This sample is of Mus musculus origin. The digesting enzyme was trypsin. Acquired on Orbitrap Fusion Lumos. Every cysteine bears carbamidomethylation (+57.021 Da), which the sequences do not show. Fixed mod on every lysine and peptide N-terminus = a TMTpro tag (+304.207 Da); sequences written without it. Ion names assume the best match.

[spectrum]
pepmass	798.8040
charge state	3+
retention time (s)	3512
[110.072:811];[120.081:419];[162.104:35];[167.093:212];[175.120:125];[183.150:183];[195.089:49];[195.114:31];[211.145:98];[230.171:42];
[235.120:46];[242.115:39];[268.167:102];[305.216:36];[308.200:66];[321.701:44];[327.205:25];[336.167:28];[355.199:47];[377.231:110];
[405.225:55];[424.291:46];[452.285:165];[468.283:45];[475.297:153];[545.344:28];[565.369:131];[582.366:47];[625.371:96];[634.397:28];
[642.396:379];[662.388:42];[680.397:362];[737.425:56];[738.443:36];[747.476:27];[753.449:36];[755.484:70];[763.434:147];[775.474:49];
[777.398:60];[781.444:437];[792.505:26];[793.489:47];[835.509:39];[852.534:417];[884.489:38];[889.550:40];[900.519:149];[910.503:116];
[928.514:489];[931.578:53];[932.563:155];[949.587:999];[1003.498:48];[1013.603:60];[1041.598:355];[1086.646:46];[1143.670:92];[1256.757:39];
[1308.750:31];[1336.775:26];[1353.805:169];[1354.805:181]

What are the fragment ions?
110.07 (imm(H)); 120.08 (imm(F)); 167.09 (internal-GH-CO); 175.12 (y1); 183.15 (internal-LP-CO); 195.09 (internal-GH); 195.11 (internal-PP); 211.15 (internal-LP); 235.12 (internal-HP); 242.12 (internal-PGS); 268.17 (internal-PLG); 305.22 (cleaved tag); 308.20 (internal-PPL); 321.70 (y6(2+)); 355.20 (internal-LPGS); 405.23 (internal-PLGH); 424.29 (a1); 452.29 (b1); 468.28 (internal-PGSLL); 475.30 (y9(2+)); 545.34 (y5); 565.37 (b2); 625.37 (y6-NH3); 642.40 (y6); 662.39 (b3-H2O); 680.40 (b3); 753.45 (a4); 755.48 (y7); 763.43 (b4-H2O); 781.44 (b4); 835.51 (y8-NH3); 852.53 (y8); 900.52 (a5); 910.50 (b5-H2O); 928.51 (b5); 931.58 (y9-H2O); 932.56 (y9-NH3); 949.59 (y9); 1013.60 (a6); 1041.60 (b6); 1086.65 (y10); 1143.67 (y11); 1256.76 (y12); 1308.75 (b9); 1336.78 (y13-NH3); 1353.81 (y13); 1354.81 (y13 M+1)

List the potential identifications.
FLDTFLPLGHPPLPGSLLR (very high)

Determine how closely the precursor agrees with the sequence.
The m/z should be 798.8005 in theory, so the error is +4.4 ppm.

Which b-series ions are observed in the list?
b1, b2, b3, b4, b5, b6 and b9.